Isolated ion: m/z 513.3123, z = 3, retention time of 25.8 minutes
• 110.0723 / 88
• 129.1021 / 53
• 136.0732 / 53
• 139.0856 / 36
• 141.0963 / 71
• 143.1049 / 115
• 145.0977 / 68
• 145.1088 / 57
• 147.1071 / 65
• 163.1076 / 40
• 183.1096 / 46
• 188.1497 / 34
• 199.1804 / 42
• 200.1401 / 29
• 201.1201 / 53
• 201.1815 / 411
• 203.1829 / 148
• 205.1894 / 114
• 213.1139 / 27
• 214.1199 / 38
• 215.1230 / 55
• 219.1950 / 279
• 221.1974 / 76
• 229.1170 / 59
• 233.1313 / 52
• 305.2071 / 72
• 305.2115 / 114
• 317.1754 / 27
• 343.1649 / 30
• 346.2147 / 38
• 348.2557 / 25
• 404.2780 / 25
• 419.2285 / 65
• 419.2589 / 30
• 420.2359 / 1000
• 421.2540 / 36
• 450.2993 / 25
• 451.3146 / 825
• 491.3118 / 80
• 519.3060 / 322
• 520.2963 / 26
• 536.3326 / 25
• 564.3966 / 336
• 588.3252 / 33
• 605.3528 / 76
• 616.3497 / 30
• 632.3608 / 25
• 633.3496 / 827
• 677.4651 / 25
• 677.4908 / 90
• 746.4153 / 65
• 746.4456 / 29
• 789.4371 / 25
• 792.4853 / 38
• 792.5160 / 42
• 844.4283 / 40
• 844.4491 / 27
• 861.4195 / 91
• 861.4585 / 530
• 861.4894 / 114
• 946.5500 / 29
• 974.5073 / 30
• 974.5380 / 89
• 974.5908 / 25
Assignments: 451.3146 -> y1 +K[+304.2054], 564.3966 -> y2 +I, 677.4908 -> y3 +L, 792.5160 -> y4 +D, 420.2359 -> b1 +[+304.2054]-D, 519.3060 -> b2 +V, 633.3496 -> b3 +N, 746.4456 -> b4 +L, 861.4585 -> b5 +D, 974.5380 -> b6 +L, 844.4283 -> b5-NH3, 491.3118 -> a2, 605.3528 -> a3, 946.5500 -> a6, 201.1201 -> internal LD-CO, 214.1199 -> internal VN, 229.1170 -> internal LD, 343.1649 -> internal NLD, 305.2115 -> whole tag
Likeliest peptide: [+304.2054]-DVNLDLIK[+304.2054]
Certainty: almost certain
Theoretical neutral mass: 1536.9337 Da
Precursor mass error: -12.1 ppm
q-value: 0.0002
Neutral mass: 1536.915 Da

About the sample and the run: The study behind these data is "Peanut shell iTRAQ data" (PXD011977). The sample comes from Arachis hypogaea. The sample: run type: fraction series; material: shell; extract: high-pH reversed-phase peptide fraction; itraq channels: mixed treatment conditions. enzyme=trypsin. Acquisition was done on TripleTOF 5600.